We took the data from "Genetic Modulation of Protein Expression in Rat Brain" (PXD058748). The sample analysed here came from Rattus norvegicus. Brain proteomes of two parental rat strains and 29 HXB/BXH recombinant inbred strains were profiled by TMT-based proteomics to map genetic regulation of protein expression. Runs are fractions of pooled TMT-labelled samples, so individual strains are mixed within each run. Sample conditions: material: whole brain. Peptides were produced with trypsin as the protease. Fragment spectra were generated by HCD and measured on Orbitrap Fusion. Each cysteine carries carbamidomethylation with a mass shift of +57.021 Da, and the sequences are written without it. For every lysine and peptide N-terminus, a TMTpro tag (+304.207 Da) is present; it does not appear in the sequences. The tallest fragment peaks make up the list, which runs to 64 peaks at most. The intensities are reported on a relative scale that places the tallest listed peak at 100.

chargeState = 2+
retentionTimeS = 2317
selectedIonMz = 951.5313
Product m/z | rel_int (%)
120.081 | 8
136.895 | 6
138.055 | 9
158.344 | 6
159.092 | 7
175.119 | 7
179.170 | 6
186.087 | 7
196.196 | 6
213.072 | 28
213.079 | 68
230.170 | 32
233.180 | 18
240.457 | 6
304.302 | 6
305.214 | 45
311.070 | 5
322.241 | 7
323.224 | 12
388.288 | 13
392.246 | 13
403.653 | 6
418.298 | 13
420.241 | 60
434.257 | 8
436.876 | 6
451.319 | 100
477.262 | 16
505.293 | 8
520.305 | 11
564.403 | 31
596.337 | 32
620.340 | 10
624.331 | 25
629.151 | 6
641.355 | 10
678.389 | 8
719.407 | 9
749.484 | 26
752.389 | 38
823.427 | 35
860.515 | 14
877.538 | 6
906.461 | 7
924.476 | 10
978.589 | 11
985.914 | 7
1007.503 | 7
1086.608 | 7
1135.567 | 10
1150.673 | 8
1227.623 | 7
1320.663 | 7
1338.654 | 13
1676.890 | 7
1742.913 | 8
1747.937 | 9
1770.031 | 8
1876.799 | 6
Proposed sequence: DGFQATTQGQLK (prob. 99%)
PTMs: only the fixed ones
Elemental formula: C71[13C]14H138N18[15N]4O26
Precursor mass error: -1.2 ppm
Share of listed intensity explained: 56%
Bonds covered: 10 of 11
Observed mass: 1901.048 Da
Order not shown by the fragments: G9-Q10
Labelled peaks: {"y1 +K": 451.319, "y2 +L": 564.403, "y4 +GQ": 749.484, "y5 +Q": 877.538, "y6 +T": 978.589, "y8 +AT": 1150.673, "b1 +D": 420.241, "b2 +G": 477.262, "b3 +F": 624.331, "b4 +Q": 752.389, "b5 +A": 823.427, "b6 +T": 924.476, "b10": 1338.654, "y5-NH3": 860.515, "b6-H2O": 906.461, "b7-H2O": 1007.503, "b8-H2O": 1135.567, "a1": 392.246, "a3": 596.337, "internal QG": 186.087, "immonium F": 120.081, "tag ion": 305.214}